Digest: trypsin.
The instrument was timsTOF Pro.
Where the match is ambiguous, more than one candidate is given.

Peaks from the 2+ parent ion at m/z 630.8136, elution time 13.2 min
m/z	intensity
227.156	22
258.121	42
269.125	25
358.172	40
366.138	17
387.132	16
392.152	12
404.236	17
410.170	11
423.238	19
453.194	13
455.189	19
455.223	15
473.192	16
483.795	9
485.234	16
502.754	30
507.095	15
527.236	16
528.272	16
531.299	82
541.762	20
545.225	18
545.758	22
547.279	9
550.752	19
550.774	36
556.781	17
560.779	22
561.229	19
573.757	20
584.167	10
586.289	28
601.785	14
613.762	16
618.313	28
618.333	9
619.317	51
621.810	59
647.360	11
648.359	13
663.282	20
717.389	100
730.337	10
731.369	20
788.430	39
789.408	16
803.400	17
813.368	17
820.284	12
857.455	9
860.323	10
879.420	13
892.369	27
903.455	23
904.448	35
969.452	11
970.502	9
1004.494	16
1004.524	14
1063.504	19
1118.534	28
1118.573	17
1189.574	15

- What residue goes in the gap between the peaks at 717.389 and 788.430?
  The spacing comes out at 71.041. That corresponds to alanine (A), residue mass 71.037.

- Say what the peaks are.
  {"y4": 531.299, "y5": 618.313, "y6": 717.389, "y7": 788.430, "y8": 903.455, "y9": 1004.494, "y9++": 502.754, "y11": 1118.534, "y12": 1189.574, "b5": 358.172, "b6": 473.192, "b9": 730.337, "y11-H2O++": 550.774, "y12-H2O++": 586.289, "b6-H2O": 455.189, "parent-H2O++": 621.810}

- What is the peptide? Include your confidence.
  AAGGTN[Deamidated]AVSQEVR
ID confidence: 0.99
Alternatives: nothing close

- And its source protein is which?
  CydA, cytochrome d ubiquinol oxidase, subunit I (cydA, Q577R6), residues 334 to 346.

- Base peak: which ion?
  Peak at m/z 717.389, assigned y6: the last 6 residues (VSQEVR), charge 1+.

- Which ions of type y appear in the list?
  y4, y5, y6, y7, y8, y9, y11 and y12.